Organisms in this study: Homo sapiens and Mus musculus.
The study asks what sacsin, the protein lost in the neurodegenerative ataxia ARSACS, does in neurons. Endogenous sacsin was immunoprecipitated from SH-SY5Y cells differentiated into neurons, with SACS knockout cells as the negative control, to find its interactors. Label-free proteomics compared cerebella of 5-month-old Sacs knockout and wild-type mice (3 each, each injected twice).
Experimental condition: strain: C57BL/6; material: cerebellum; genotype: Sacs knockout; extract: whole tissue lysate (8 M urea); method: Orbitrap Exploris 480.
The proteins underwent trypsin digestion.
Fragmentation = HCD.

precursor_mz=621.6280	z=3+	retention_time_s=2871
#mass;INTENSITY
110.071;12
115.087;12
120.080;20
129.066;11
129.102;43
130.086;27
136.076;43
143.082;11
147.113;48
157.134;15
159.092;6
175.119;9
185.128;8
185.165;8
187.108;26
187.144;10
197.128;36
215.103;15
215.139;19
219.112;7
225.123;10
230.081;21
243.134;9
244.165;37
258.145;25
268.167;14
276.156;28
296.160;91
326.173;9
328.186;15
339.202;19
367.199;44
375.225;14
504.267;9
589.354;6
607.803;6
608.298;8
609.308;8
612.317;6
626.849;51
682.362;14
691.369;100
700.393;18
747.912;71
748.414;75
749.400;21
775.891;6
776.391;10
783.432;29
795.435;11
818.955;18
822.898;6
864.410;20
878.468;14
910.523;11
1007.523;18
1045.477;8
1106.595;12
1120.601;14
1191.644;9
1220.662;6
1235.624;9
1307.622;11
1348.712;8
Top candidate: DVIVQDDDVDC(cam)TLVEK (very high, 99%)
Modifications: carbamidomethylation on C11 | Formula: C77H127N19O32S | Monoisotopic mass: 1861.8615 Da | Precursor mass error: +0.3 ppm | Matched intensity: 20% | Bonds covered: 7 of 15 | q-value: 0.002 | Observed mass: 1861.862 Da | Stretches of unproven order: D1-V2, V4-V9, D10-C11, T12-L13
Marked peaks: 129.102 -> y1-H2O; 130.086 -> y1-NH3; 147.113 -> y1; 187.108 -> a2; 215.103 -> b2; 258.145 -> y2-H2O; 276.156 -> y2; 328.186 -> b3; 375.225 -> y3; 589.354 -> y5; 864.410 -> y7